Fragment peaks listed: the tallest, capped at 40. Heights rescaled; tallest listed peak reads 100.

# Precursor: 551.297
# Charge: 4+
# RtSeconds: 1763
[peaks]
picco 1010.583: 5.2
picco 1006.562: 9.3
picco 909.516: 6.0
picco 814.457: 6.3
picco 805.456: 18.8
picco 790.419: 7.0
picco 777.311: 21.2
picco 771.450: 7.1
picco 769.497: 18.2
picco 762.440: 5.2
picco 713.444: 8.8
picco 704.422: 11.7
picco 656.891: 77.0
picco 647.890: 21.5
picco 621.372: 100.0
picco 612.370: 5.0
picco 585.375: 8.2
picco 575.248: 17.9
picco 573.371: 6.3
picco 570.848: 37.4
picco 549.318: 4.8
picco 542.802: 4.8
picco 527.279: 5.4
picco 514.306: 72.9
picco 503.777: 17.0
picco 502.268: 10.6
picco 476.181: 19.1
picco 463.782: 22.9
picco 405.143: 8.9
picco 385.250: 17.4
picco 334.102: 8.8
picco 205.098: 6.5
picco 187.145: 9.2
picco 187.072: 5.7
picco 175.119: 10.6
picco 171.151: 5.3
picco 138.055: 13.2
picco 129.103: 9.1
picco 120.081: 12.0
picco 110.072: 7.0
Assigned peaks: 175.119: y1; 585.375: y5; 463.782: y8^2; 514.306: y9^2; 570.848: y10^2; 621.372: y11^2; 656.891: y12^2; 814.457: y15^2; 405.143: b4; 476.181: b5; 575.248: b6; 777.311: b8; 1010.583: y9-17; 612.370: y11-18^2; 647.890: y12-18^2; 704.422: y13-18^2; 762.440: y14-17^2; 805.456: y15-18^2; 187.072: internal DA
Best hit: AM[+15.9949]DAAVSDLATITGQRPVITR
Confidence: 99%
Chemical formula: C92H160N28O32S | Calculated mass: 2201.1474 Da | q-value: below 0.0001 | Measured neutral mass: 2201.159 Da | Order not fixed by the main ion series: A1-A4, S7-D8, G14-R16, P17-T20

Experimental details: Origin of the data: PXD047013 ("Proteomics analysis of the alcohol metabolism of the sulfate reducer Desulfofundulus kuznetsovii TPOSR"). Sample: Desulfofundulus sp. TPOSR. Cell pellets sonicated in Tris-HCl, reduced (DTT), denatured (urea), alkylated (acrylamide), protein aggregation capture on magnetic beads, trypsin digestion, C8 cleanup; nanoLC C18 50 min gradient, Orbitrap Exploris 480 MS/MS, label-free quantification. Sample details: strain: TPOSR (DSM 110707); genome: GCF_011393055.1; material: cells; treatment: lactate (20 mM) as electron donor; time: mid-exponential phase. Protease: trypsin. Fragmentation by HCD; spectra measured on Orbitrap Exploris 480.